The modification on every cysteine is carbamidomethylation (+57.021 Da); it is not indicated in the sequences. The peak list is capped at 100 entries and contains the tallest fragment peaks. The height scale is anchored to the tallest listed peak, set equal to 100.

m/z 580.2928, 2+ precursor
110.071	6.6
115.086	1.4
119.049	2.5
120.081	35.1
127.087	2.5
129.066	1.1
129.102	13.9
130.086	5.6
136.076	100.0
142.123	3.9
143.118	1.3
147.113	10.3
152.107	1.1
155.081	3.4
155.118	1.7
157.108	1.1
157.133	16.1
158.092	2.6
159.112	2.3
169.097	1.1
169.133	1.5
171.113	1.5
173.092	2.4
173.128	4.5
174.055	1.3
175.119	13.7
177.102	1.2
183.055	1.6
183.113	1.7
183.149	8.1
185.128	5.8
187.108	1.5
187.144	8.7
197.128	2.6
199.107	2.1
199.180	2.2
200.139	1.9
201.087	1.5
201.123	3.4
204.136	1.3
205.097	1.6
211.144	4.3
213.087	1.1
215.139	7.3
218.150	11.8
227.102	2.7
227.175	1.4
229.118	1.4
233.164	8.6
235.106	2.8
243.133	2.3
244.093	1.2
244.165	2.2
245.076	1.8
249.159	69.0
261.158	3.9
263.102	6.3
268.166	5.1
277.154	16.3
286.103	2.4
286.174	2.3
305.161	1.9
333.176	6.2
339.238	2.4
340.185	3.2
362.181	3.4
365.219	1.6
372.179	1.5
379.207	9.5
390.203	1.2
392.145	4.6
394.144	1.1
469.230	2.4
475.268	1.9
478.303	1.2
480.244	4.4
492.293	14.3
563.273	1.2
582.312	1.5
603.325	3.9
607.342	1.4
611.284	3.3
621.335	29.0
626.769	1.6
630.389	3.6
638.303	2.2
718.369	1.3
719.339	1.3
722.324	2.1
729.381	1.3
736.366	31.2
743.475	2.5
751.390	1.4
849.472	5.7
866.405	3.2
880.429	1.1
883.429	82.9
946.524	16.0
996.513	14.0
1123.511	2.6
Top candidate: YLFDELGFR (confidence 99%)
PTMs: none
Precursor mass error: +0.1 ppm
Cleavages seen: 7 of 8
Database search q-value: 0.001
Residues the ladder does not order: G7-F8
Annotated peaks: 120.081 Imm-F, 136.076 Imm-Y, 143.118 internal LG-CO, 157.108 y1-H2O, 158.092 y1-NH3, 171.113 internal LG, 175.119 y1, 177.102 internal GF-CO, 205.097 internal GF, 215.139 internal EL-CO, 233.164 internal LF-CO, 235.106 internal FD-CO, 243.133 internal EL, 245.076 internal DE, 249.159 a2, 261.158 internal LF, 263.102 internal FD, 277.154 b2, 305.161 y2-NH3, 362.181 y3-NH3, 379.207 y3, 392.145 internal FDE, 475.268 y4-NH3, 492.293 y4, 603.325 y5-H2O, 621.335 y5, 719.339 y6-NH3, 736.366 y6, 866.405 y7-NH3, 883.429 y7, 996.513 y8

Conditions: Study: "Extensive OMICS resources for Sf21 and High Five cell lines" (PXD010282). Species listed for the study: Spodoptera frugiperda and Trichoplusia ni. Experimental condition: strain: Sf21; material: cells; extract: tryptic peptides, high pH reversed-phase prefractionated; method: MaxQuant Andromeda peak list, HCD FTMS. Digestion protease: trypsin. Note that fragments of known charge are reported as if singly charged.